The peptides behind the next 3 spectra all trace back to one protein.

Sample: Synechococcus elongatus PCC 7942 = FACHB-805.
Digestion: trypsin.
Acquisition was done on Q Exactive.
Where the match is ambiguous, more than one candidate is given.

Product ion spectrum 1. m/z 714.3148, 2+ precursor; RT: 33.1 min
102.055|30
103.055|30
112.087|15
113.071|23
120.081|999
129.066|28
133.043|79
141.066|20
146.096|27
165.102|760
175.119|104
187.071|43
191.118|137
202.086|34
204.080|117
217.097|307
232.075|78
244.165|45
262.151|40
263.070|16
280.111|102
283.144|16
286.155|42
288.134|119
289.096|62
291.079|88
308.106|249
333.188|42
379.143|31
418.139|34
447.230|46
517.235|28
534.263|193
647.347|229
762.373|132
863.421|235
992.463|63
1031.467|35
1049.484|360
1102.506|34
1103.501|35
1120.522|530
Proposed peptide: FC[Carbamidomethyl]AGETDISNASR
Conf.: 99%
Annotated peaks: [(175.119, "y1"), (262.151, "y2"), (333.188, "y3"), (447.230, "y4"), (534.263, "y5"), (647.347, "y6"), (762.373, "y7"), (863.421, "y8"), (992.463, "y9"), (1049.484, "y10"), (1120.522, "y11"), (308.106, "b2"), (379.143, "b3"), (517.235, "y5-NH3"), (1031.467, "y10-H2O"), (1102.506, "y11-H2O"), (1103.501, "y11-NH3"), (280.111, "a2"), (129.066, "internal AG"), (187.071, "internal GE"), (204.080, "internal C[Carbamidomethyl]A-CO"), (232.075, "internal C[Carbamidomethyl]A"), (289.096, "internal C[Carbamidomethyl]AG"), (418.139, "internal C[Carbamidomethyl]AGE"), (102.055, "E immonium"), (112.087, "R-NH3 immonium"), (120.081, "F immonium"), (133.043, "C(cam) immonium")]

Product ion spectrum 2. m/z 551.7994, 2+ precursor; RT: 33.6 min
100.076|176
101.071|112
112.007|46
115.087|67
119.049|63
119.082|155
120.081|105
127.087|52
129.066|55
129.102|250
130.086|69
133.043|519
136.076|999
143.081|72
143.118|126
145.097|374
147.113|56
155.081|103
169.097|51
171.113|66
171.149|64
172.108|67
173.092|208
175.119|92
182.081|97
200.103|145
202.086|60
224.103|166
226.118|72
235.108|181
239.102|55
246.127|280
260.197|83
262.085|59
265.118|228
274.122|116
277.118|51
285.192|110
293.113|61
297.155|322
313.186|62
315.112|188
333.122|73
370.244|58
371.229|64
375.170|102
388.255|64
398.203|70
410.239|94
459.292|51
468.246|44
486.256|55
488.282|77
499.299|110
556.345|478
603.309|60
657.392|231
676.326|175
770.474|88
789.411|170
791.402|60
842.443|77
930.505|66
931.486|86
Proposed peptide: ATC[Carbamidomethyl]LTPAQLK
Conf.: 99%
Annotated peaks: [(147.113, "y1"), (260.197, "y2"), (388.255, "y3"), (459.292, "y4"), (556.345, "y5"), (657.392, "y6"), (770.474, "y7"), (930.505, "y8"), (173.092, "b2"), (333.122, "b3"), (129.102, "y1-H2O"), (130.086, "y1-NH3"), (370.244, "y3-H2O"), (371.229, "y3-NH3"), (155.081, "b2-H2O"), (315.112, "b3-H2O"), (145.097, "a2"), (297.155, "internal PAQ"), (313.186, "internal AQL"), (375.170, "internal TC[Carbamidomethyl]L"), (398.203, "internal TPAQ"), (410.239, "internal PAQL"), (101.071, "Q immonium"), (133.043, "C(cam) immonium")]

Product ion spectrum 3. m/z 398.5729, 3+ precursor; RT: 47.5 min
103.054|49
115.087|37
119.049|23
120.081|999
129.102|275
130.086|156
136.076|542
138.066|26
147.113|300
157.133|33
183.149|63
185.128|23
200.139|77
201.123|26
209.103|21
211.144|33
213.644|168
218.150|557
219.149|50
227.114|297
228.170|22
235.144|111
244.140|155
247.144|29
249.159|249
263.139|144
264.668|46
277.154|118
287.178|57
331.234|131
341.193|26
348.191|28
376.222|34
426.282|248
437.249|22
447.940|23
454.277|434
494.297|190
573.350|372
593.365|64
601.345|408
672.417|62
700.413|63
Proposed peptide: SRPLFVYIAK
Conf.: 99%
Annotated peaks: [(147.113, "y1"), (218.150, "y2"), (331.234, "y3"), (494.297, "y4"), (593.365, "y5"), (244.140, "b2"), (341.193, "b3"), (454.277, "b4"), (601.345, "b5"), (700.413, "b6"), (129.102, "y1-H2O"), (130.086, "y1-NH3"), (200.139, "y2-H2O"), (201.123, "y2-NH3"), (227.114, "b2-NH3"), (437.249, "b4-NH3"), (426.282, "a4"), (573.350, "a5"), (672.417, "a6"), (157.133, "internal IA-CO"), (183.149, "internal PL-CO"), (185.128, "internal IA"), (211.144, "internal PL"), (219.149, "internal FV-CO"), (235.144, "internal VY-CO"), (247.144, "internal FV"), (249.159, "internal YI-CO"), (263.139, "internal VY"), (277.154, "internal YI"), (348.191, "internal YIA"), (376.222, "internal VYI"), (120.081, "F immonium"), (136.076, "Y immonium")]

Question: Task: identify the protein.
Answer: Phosphate-binding protein (Synpcc7942_2444, Q31KE5).

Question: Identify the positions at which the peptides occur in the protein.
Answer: FCAGETDISNASR (83-95), ATCLTPAQLK (133-142), SRPLFVYIAK (261-270).

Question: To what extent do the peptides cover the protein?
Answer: In residues: 33 of 337, or 10%.